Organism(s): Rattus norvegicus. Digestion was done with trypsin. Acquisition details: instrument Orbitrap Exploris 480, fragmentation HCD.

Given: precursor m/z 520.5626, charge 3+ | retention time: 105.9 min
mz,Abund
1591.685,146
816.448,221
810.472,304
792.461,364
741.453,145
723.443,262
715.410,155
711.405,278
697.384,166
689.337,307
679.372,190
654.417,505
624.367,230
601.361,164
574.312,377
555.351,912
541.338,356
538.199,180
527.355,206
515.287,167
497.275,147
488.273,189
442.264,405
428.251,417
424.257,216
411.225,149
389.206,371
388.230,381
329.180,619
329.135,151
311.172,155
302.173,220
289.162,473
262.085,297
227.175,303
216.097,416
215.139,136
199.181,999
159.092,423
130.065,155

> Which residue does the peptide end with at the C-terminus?
Arginine, symbol R.

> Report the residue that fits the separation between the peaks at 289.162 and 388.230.
Taking the difference yields 99.068, in agreement with valine (V), residue mass 99.068.

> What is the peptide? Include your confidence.
NM[+15.9949]FEFWDWVGGR (secure)

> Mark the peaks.
y3	289.16
W immonium	159.09
y4	388.23
y5	574.31
y6	689.34
b2	262.09
b4	538.20

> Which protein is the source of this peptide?
Glucose-6-phosphate isomerase (Gpi, Q6P6V0), residues 262 to 273.

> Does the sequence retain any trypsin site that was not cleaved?
The peptide contains none.

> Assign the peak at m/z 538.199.
Peak at m/z 538.199, assigned b4: the first 4 residues (NMFE), charge 1+.

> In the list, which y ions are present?
y3, y4, y5 and y6.